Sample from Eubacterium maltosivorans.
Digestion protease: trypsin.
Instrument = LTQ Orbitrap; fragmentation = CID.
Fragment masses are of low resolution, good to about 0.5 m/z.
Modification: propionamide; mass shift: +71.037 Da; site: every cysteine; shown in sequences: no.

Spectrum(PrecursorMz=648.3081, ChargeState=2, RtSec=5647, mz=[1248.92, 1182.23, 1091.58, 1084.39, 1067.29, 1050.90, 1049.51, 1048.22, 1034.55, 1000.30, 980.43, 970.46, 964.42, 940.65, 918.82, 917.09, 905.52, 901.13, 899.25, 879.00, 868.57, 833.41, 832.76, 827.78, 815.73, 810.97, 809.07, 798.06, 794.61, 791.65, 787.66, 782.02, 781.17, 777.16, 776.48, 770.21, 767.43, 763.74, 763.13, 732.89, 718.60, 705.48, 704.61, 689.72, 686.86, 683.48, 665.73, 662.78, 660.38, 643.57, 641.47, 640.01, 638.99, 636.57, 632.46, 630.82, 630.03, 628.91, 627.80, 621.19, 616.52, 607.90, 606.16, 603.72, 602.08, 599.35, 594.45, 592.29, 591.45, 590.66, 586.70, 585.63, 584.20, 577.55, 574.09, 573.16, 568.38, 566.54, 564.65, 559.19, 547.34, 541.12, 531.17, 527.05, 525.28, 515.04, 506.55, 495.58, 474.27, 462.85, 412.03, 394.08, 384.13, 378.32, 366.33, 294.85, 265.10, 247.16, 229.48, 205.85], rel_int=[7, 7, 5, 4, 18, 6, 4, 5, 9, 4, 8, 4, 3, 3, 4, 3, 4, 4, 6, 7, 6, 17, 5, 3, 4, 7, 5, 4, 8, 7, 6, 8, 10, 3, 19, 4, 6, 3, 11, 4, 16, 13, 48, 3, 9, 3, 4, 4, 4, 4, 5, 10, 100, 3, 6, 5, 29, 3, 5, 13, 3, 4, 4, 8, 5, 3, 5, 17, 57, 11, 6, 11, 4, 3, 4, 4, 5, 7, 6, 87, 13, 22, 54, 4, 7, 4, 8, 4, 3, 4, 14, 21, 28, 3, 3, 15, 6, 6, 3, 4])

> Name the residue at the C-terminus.
The residue is lysine (K).

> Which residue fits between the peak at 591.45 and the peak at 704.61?
The two peaks differ by 113.16; this matches leucine or isoleucine (L/I), residue mass 113.08.

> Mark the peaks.
y5	591.45
y6 +L	704.61
y7 +E	833.41
y9 +SF	1067.29
y9-H2O	1049.51
parent-H2O++	638.99

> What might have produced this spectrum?
IDSFELPDMTK
Estimated confidence: 0.99
Other possibilities: none found

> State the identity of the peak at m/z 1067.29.
The peak at m/z 1067.29 is y9: the last 9 residues (SFELPDMTK), charge 1+.

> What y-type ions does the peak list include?
y5, y6, y7 and y9.

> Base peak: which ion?
For m/z 638.99, the assignment is parent-H2O++: the whole peptide after loss of water.